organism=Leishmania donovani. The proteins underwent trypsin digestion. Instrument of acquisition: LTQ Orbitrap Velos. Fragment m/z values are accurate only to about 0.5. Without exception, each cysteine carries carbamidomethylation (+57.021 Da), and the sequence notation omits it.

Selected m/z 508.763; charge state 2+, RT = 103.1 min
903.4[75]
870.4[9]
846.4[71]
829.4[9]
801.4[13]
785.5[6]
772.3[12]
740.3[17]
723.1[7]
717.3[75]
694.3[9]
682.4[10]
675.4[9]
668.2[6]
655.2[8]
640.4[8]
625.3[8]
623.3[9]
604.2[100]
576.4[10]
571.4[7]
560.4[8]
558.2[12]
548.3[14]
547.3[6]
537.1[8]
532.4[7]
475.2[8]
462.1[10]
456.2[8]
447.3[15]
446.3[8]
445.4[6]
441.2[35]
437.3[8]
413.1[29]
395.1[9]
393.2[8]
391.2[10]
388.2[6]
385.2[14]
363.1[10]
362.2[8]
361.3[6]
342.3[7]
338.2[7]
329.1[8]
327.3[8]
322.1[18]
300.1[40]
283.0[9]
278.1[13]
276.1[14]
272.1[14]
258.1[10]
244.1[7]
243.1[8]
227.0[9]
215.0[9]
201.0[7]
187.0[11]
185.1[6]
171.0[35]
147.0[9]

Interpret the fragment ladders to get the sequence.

A neutral mass of 1015.511 Da follows from the precursor at m/z 508.763 with charge 2+.

y ions read from the C-terminal end; the starting point is water plus a proton (19.018):
y1 147.0: +128.0 = K/Q
y2 278.1: +131.1 = M
y3 441.2: +163.1 = Y
y4 604.2: +163.0 = Y
y5 717.3: +113.1 = L/I
y6 846.4: +129.1 = E
y7 903.4: +57.0 = G
Mass difference, last y ion to MH+: 113.1 = L/I

Stepping through the b ions from the N-terminus, beginning from a proton (1.007):
b2 171.0: +170.0 = a gap (could be A + V, or G + L/I, in either order)
b3 300.1: +129.1 = E
b4 413.1: +113.0 = L/I
b5 576.4: +163.3 = Y
b7 870.4: +294.0 = a gap (could be F + F, or F + M(+15.99), or M + Y, or M(+15.99) + M(+15.99), in either order)
From the end of the b ladder to the whole peptide (MH+, less water): 128.1 = K/Q

Record: peptide LGELYYMK, matched; mass 1015.505 Da, calculated. Caveat: nothing in these steps tells L from I or K from Q.

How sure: secure, 99%
Peaks accounted for:
  147.0 y1
  278.1 y2
  441.2 y3
  604.2 y4
  717.3 y5
  846.4 y6
  903.4 y7
  171.0 b2
  300.1 b3
  413.1 b4
  576.4 b5
  870.4 b7
  395.1 b4-H2O
  558.2 b5-H2O
  272.1 a3
  385.2 a4
  548.3 a5